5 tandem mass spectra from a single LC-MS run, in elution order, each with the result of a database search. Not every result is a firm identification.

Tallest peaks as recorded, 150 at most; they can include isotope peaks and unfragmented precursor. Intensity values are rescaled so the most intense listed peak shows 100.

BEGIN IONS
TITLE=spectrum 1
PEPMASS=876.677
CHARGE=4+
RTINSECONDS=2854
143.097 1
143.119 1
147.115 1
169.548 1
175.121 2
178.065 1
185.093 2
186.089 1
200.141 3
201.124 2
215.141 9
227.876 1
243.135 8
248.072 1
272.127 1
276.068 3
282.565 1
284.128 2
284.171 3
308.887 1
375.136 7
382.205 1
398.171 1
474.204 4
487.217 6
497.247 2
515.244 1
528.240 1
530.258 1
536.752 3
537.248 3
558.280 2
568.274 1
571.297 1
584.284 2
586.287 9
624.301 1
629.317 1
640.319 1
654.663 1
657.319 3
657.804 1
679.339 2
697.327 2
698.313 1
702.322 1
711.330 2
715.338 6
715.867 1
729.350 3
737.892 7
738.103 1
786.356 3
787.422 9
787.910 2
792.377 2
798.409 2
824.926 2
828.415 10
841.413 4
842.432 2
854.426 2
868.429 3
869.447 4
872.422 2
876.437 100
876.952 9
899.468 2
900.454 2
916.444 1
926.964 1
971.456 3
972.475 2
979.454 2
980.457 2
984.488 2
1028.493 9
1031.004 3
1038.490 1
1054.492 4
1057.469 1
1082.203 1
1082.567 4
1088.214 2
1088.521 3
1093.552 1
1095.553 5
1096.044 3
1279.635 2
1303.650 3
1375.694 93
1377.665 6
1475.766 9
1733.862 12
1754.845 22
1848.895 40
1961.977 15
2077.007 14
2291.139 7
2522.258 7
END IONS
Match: IEPSSSQVAEGQTLDLN[+0.9840]C[+57.0215]VVPGQSHAQVTWHK
ID confidence: 95%
Not ruled out: none found
Elemental formula: C150H235N43O52S | Protein match: Basement membrane-specific heparan sulfate proteoglycan core protein (HSPG2, P98160) | Protein's organism: Homo sapiens
Ion assignments: [(147.115, "y1"), (284.171, "y2"), (571.297, "y4"), (1093.552, "y9"), (1375.694, "y12"), (737.892, "y13^2"), (787.422, "y14^2"), (1733.862, "y15"), (1848.895, "y16"), (1961.977, "y17"), (654.663, "y17^3"), (2077.007, "y18"), (1095.553, "y19^2"), (2291.139, "y20"), (243.135, "b2"), (729.350, "b7"), (828.415, "b8"), (899.468, "b9"), (1028.493, "b10"), (679.339, "y12-H2O^2"), (916.444, "y16-NH3^2"), (972.475, "y17-H2O^2"), (711.330, "b7-H2O"), (215.141, "a2"), (872.422, "prec-NH3^4"), (185.093, "internal PS"), (186.089, "internal GQ"), (201.124, "internal VT"), (248.072, "internal N[+0.9840]C[+57.0215]-CO"), (272.127, "internal PSS"), (276.068, "internal N[+0.9840]C[+57.0215]"), (375.136, "internal N[+0.9840]C[+57.0215]V"), (474.204, "internal N[+0.9840]C[+57.0215]VV"), (487.217, "internal PSSSQ"), (586.287, "internal PSSSQV")]

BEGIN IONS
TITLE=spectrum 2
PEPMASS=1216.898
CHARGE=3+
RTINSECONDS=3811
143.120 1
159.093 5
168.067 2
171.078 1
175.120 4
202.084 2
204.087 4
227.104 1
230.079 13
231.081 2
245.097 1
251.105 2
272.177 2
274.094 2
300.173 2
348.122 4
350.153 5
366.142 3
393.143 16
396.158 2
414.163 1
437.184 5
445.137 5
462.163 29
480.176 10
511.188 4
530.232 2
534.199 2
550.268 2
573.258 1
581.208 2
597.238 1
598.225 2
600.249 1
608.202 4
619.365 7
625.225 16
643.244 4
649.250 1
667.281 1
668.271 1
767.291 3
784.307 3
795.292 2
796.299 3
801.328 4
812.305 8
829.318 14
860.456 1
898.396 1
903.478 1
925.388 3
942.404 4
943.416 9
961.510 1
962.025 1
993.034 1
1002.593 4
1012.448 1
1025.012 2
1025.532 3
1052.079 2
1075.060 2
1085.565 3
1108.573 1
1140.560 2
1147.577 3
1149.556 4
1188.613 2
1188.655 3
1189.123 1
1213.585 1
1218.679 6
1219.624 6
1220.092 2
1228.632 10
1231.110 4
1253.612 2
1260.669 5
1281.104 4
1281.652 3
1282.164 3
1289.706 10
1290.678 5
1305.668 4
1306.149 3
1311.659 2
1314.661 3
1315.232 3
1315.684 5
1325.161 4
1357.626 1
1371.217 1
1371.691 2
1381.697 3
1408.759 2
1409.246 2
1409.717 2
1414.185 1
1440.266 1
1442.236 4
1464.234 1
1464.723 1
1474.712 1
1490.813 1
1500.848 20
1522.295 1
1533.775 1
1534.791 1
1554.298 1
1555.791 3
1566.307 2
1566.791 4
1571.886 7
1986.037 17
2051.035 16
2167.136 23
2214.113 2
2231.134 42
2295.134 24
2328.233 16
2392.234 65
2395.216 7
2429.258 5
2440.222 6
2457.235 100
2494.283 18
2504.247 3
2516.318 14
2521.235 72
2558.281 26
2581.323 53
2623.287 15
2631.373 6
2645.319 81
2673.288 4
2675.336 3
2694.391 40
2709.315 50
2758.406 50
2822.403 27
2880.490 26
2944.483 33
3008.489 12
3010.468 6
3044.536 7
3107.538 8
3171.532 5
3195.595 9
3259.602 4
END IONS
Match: no reliable match

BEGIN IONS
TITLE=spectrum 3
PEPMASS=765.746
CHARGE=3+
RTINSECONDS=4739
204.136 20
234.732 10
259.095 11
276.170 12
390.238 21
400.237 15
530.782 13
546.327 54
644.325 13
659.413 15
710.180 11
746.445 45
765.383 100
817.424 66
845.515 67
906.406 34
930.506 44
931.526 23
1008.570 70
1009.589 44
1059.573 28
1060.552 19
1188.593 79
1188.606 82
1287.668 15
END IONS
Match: not identified

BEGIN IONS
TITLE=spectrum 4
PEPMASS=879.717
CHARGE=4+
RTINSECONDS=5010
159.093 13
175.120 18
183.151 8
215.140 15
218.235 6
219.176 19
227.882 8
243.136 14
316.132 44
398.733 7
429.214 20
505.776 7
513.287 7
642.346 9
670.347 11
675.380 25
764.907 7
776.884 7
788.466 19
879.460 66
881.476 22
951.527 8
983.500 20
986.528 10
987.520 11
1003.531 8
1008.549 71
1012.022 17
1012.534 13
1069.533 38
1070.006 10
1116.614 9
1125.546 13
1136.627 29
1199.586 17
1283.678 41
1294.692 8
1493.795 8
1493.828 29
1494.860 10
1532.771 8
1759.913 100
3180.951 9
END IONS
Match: WELLQQMNVGTRPINLEPIFQGYIDSLK[+57.0215]R
ID confidence: 35%
Not ruled out: WELLQQMNVGTRPINLEPIFQGYID[+57.0215]SLKR - 5%; none of these - 60%
Ion assignments (best match): [(175.120, "y1"), (675.380, "y5"), (788.466, "y6"), (951.527, "y7"), (1008.549, "y8"), (1136.627, "y9"), (1283.678, "y10"), (642.346, "y10^2"), (1493.795, "y12"), (316.132, "b2"), (429.214, "b3"), (670.347, "b5"), (1199.586, "b10"), (1012.022, "b17^2"), (1125.546, "b9-NH3"), (1003.531, "b17-NH3^2"), (215.140, "internal EL-CO"), (243.136, "internal EL"), (159.093, "W immonium")]

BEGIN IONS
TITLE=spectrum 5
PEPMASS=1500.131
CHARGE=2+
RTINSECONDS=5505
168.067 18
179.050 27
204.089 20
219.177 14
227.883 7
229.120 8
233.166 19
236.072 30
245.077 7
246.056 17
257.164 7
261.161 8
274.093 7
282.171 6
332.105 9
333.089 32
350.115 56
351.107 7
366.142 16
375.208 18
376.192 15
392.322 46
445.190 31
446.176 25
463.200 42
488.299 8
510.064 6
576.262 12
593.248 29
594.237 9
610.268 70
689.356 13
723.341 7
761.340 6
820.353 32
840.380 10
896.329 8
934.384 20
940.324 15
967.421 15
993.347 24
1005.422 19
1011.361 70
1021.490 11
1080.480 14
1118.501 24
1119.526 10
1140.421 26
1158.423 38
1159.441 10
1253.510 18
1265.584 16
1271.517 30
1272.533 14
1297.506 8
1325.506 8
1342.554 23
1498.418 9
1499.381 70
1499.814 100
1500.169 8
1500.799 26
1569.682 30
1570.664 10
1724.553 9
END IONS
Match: DTTC[+57.0215]SSC[+57.0215]QAFLANLDEFAEDIFLNGC[+57.0215] via the M+1 peak
ID confidence: 98%
Not ruled out: none found
Elemental formula: C126H188N32O47S3 | Protein match: Complement C5 (C5, P01031) | Protein's organism: Homo sapiens
Ion assignments: [(179.050, "y1"), (236.072, "y2"), (350.115, "y3"), (463.200, "y4"), (610.268, "y5"), (967.421, "y8"), (940.324, "b8"), (1011.361, "b9"), (1158.423, "b10"), (1271.517, "b11"), (1342.554, "b12"), (1569.682, "b14"), (332.105, "y3-H2O"), (333.089, "y3-NH3"), (445.190, "y4-H2O"), (446.176, "y4-NH3"), (593.248, "y5-NH3"), (993.347, "b9-H2O"), (1140.421, "b10-H2O"), (1253.510, "b11-H2O"), (1325.506, "b12-NH3"), (229.120, "internal LD"), (233.166, "internal FL-CO"), (245.077, "internal DE"), (261.161, "internal FL"), (375.208, "internal FLN"), (376.192, "internal DIF")]

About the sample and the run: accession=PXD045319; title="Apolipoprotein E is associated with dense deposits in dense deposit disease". In terms of species, the sample is from Homo sapiens. The sample: material: laser-microdissected glomeruli (FFPE kidney biopsy); clinical group: C3 glomerulonephritis. The enzyme used for digestion was trypsin.